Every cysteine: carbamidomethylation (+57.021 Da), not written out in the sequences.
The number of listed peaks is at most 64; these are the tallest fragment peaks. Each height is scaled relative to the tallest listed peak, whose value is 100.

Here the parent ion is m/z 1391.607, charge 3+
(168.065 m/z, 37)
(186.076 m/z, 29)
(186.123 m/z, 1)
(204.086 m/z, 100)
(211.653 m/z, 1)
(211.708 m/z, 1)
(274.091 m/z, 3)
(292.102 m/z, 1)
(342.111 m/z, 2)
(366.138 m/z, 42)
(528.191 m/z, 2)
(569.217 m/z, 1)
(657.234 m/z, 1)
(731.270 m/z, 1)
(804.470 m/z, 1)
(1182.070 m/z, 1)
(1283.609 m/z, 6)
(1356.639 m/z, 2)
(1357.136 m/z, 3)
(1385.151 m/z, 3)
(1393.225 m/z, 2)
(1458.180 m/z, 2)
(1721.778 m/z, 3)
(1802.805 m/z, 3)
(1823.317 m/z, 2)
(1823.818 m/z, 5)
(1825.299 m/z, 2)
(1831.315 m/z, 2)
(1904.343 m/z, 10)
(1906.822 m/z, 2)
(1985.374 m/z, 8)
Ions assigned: no ion series assigned
Ranked matches: none found

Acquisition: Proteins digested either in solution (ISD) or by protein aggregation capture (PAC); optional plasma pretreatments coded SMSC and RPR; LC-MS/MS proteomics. The digesting enzyme was trypsin. Fragment ions were generated by HCD.